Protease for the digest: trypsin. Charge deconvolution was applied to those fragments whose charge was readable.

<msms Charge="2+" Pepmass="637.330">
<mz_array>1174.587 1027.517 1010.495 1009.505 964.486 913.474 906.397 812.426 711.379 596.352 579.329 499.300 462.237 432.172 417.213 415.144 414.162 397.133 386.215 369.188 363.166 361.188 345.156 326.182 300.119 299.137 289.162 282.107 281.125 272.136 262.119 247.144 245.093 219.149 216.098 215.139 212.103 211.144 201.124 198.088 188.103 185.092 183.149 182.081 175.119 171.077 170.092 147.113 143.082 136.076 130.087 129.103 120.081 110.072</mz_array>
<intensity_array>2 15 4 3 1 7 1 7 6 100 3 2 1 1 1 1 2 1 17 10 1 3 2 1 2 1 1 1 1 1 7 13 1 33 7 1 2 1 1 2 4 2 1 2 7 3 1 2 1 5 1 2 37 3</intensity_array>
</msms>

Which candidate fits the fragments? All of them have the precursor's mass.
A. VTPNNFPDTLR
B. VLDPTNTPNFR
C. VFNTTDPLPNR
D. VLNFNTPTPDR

Choice C, VFNTTDPLPNR.

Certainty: confident, 99%
Peak annotations: 120.08 = F immonium; 175.12 = y(1); 183.15 = int PL-CO; 188.10 = int NT-CO; 198.09 = int NT-H2O; 211.14 = int PL; 212.10 = int PN; 216.10 = int NT; 219.15 = a(2); 247.14 = b(2); 262.12 = int FN; 272.14 = y(2)-NH3; 289.16 = y(2); 345.16 = int FNT-H2O; 361.19 = b(3); 363.17 = int FNT; 369.19 = y(3)-NH3; 386.22 = y(3); 432.17 = int NTTD; 462.24 = b(4); 499.30 = y(4); 579.33 = y(5)-NH3; 596.35 = y(5); 711.38 = y(6); 812.43 = y(7); 913.47 = y(8); 1009.51 = y(9)-H2O; 1010.50 = y(9)-NH3; 1027.52 = y(9); 1174.59 = y(10)